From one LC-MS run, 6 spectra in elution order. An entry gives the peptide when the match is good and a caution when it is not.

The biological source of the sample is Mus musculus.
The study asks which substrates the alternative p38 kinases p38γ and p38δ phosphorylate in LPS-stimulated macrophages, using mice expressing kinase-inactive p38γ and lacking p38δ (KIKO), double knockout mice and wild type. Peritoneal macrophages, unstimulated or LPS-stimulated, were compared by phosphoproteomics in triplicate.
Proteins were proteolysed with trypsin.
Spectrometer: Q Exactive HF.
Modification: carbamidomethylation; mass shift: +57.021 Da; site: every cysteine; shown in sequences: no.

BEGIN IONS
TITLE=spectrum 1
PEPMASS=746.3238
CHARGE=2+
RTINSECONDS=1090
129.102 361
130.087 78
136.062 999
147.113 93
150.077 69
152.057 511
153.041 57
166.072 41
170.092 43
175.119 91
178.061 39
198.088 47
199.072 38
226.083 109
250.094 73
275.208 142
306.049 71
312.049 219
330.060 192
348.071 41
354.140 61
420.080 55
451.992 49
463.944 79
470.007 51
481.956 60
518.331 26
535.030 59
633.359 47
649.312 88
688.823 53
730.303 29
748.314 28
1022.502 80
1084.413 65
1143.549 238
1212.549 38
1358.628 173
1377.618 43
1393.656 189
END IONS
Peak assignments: 147.11 is y1 +K, 275.21 is y2 +K, 518.33 is y4 +KD, 633.36 is y5 +D, 129.10 is y1-H2O, 130.09 is y1-NH3, 198.09 is b2-H2O, 199.07 is b2-NH3
Interpretation: QSSS(ph)PYEDKDKK, toss-up, 55% or QSS(ph)SPYEDKDKK, long shot, 25% or QS(ph)SSPYEDKDKK, long shot, 10%
Localization is not certain.
Organism: Mus musculus

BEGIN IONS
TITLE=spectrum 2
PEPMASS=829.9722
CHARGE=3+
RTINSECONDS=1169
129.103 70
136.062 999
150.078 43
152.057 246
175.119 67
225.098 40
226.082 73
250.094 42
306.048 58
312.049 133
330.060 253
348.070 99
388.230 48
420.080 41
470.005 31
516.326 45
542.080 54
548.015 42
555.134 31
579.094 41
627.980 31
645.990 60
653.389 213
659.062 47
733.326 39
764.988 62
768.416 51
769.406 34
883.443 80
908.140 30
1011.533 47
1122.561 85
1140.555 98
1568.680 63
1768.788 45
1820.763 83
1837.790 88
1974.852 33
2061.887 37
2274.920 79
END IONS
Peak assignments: 175.12 is y1 +R, 388.23 is y3 +NV, 516.33 is y4 +K, 653.39 is y5 +H, 768.42 is y6 +D, 883.44 is y7 +D, 1011.53 is y8 +K, 1140.56 is y9 +E, 1122.56 is y9-H2O, 1568.68 is y13-H3PO4, 1768.79 is y15-H3PO4, 2274.92 is y19-H3PO4
Interpretation: DDSHS(ph)AEDS(ph)EDEKDDHKNVR, toss-up, 40% or DDS(ph)HSAEDS(ph)EDEKDDHKNVR, long shot, 35% or DDS(ph)HS(ph)AEDSEDEKDDHKNVR, long shot, 20%
Localization is not certain.
Organism: Mus musculus

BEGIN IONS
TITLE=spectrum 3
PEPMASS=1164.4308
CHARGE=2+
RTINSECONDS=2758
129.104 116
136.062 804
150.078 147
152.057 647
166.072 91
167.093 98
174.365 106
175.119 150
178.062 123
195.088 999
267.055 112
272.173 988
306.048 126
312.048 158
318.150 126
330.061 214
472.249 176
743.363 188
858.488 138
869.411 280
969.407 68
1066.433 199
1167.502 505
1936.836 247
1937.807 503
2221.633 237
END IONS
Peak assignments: 175.12 is y1 +R, 272.17 is y2 +P, 472.25 is y4 +AE, 743.36 is y7 +AAE, 195.09 is b2 +GH, 869.41 is y9-H3PO4, 167.09 is a2
Interpretation: GHPSAGAEEEGGS(ph)DGS(ph)AAEAEPR, likely, 65% or GHPS(ph)AGAEEEGGSDGS(ph)AAEAEPR, long shot, 20%
Localization is not certain.
Organism: Mus musculus

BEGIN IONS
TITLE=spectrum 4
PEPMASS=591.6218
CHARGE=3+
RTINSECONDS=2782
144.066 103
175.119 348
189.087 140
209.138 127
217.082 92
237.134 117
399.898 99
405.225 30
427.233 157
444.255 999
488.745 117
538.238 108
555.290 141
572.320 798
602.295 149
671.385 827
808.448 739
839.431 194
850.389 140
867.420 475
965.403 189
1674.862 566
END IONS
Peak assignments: 175.12 is y1 +R, 444.26 is y4 +PTA, 572.32 is y5 +Q, 671.39 is y6 +V, 808.45 is y7 +H, 217.08 is b2 +DT, 602.30 is b5 +TQR, 965.40 is b8 +S(ph)PV, 427.23 is y4-NH3, 555.29 is y5-NH3, 867.42 is b8-H3PO4, 189.09 is a2, 209.14 is int(VH-CO), 237.13 is int(VH)
Interpretation: DTTQRS(ph)PVHVQPTAR, very likely, 95% or DTT(ph)QRSPVHVQPTAR, long shot, 5%
Localization is not certain.
Mods: phosphorylation on S6; Calculated monoisotopic mass: 1771.8367 Da; Explained intensity: 80%; Organism: Mus musculus

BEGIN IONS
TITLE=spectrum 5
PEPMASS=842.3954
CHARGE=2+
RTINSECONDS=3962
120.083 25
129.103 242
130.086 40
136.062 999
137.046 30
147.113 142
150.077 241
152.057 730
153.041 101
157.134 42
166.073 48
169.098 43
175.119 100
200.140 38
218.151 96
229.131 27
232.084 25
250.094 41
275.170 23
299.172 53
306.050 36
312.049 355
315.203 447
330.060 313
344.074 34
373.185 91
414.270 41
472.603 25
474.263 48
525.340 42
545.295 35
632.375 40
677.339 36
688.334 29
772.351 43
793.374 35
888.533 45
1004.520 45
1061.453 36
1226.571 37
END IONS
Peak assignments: 147.11 is y1 +K, 218.15 is y2 +A, 315.20 is y3 +P, 525.34 is y5 +PL, 1004.52 is y9, 299.17 is b3 +ALN, 129.10 is y1-H2O, 130.09 is y1-NH3, 200.14 is y2-H2O, 157.13 is a2
Interpretation: ALNAET(ph)PKSS(ph)PLPAK, likely, 70% or ALNAET(ph)PKS(ph)SPLPAK, long shot, 20%
Localization is not certain.
Organism: Mus musculus

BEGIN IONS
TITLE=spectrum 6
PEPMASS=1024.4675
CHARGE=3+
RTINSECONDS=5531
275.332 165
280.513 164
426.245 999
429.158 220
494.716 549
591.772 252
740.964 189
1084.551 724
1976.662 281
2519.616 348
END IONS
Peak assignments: 426.25 is y4, 494.72 is y9^2, 591.77 is y11^2 +PP, 1084.55 is y11-H3PO4
Interpretation: IHPQSQPQEDTSPESDIPPPPNSS(ph)PPGR, toss-up, 50% or IHPQSQPQEDTSPESDIPPPPNS(ph)SPPGR, long shot, 10%
Localization is not certain.